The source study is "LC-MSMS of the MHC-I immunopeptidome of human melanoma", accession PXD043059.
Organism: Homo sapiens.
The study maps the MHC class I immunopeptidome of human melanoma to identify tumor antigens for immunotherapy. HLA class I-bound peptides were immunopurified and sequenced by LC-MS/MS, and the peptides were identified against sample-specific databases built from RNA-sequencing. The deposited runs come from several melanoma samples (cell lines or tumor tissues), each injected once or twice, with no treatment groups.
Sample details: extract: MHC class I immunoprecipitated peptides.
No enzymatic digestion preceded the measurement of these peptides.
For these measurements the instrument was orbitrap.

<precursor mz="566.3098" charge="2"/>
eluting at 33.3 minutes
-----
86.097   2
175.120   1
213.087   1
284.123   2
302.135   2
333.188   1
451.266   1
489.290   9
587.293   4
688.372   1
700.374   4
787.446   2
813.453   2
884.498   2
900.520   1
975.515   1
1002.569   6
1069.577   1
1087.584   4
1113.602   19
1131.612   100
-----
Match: ETALIDRTGR - secure
Molecular formula: C46H82N16O17
Precursor error: +0.6 ppm
Intensity explained: 83%
Protein: E3 ubiquitin-protein ligase HECTD1 (HECTD1, Q9ULT8)
Protein positions: 1009-1018
Taxon: Homo sapiens
Observed mass: 1130.605 Da
Order taken from the database: L4-D6, T8-G9
Labelled peaks:
86.097,L/I immonium
175.120,y(1)+
213.087,b(2)-H2O+
284.123,b(3)-H2O+
302.135,b(3)+
333.188,y(3)+
451.266,y(8)++
489.290,y(4)+
587.293,y(5)-NH3+
700.374,y(6)-NH3+
813.453,y(7)-NH3+
884.498,y(8)-NH3+
1002.569,y(9)+
1131.612,prec+